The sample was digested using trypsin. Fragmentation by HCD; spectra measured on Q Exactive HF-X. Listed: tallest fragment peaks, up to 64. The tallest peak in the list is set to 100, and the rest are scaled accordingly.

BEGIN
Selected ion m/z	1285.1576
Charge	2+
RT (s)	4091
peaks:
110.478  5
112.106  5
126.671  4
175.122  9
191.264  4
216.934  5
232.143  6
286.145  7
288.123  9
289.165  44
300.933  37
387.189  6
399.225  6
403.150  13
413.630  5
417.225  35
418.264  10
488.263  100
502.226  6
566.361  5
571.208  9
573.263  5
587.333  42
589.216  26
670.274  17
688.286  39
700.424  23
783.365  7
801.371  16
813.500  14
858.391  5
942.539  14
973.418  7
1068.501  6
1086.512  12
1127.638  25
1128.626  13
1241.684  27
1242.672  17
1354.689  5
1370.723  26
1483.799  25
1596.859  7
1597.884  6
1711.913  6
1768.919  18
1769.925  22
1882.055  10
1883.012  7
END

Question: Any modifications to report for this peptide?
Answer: Negative.

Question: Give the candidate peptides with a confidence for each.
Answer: DADTGEVLGDLLENGQELLVAQGGR
Match confidence: 99%

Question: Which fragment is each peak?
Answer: y1 at 175.122 | y2 at 232.143 | y3 at 289.165 | y4 at 417.225 | y5 at 488.263 | y6 at 587.333 | y7 at 700.424 | y8 at 813.500 | y9 at 942.539 | y11 at 1127.638 | y12 at 1241.684 | y13 at 1370.723 | y14 at 1483.799 | y16 at 1711.913 | y17 at 1768.919 | b4 at 403.150 | b6 at 589.216 | b7 at 688.286 | b8 at 801.371 | b9 at 858.391 | b10 at 973.418 | b11 at 1086.512 | b6-H2O at 571.208 | b7-H2O at 670.274 | b8-H2O at 783.365 | b11-H2O at 1068.501 | internal GEV at 286.145 | internal ADT at 288.123 | internal TGEV at 387.189 | internal GEVL at 399.225 | y17 M+1 at 1769.925

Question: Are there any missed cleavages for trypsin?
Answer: The peptide contains none.

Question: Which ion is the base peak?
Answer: m/z 488.263 is labelled y5, which refers to the last 5 residues (AQGGR), charge 1+.